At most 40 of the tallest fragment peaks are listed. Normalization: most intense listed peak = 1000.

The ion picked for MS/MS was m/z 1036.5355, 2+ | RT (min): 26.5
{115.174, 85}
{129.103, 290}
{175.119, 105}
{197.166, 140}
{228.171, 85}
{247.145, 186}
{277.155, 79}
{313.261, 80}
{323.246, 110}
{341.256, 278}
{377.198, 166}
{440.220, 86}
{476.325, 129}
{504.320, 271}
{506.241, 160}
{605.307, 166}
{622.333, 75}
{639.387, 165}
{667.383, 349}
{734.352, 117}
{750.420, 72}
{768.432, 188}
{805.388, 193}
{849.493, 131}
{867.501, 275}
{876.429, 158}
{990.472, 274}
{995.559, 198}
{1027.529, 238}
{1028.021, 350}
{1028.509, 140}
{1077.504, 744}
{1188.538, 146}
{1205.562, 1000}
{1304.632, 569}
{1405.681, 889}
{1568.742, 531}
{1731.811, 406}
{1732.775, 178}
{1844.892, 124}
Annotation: 175.12: y1; 228.17: b2; 277.16: internal IY; 313.26: a3; 323.25: b3-18; 341.26: b3; 377.20: y3; 440.22: internal IYY; 476.33: a4; 504.32: b4; 506.24: y4; 605.31: y5; 639.39: a5; 667.38: b5; 734.35: y6; 750.42: b6-18; 768.43: b6; 805.39: y7; 849.49: b7-18; 867.50: b7; 876.43: y8; 990.47: y9; 995.56: b8; 1027.53: precursor-18(2+); 1028.02: precursor-17(2+); 1077.50: y10; 1188.54: y11-17; 1205.56: y11; 1304.63: y12; 1405.68: y13; 1568.74: y14; 1731.81: y15; 1844.89: y16
Rank 1: KVIYYTVQSNAAEVEAMR (confidence 99%)
Mods: none
Molecular formula: C91H146N24O29S
Matched intensity: 89%
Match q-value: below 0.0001
Measured neutral mass: 2071.056 Da

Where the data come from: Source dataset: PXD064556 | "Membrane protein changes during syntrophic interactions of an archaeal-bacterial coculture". The study's record names Nitratidesulfovibrio vulgaris str. Hildenborough and Methanococcus maripaludis S2. Recorded for this sample: material: whole cells; medium: CCMA medium, anaerobic, 37 °C; time: stationary phase. The peptides come from proteins digested with trypsin. Acquisition: HCD on Orbitrap Exploris 480.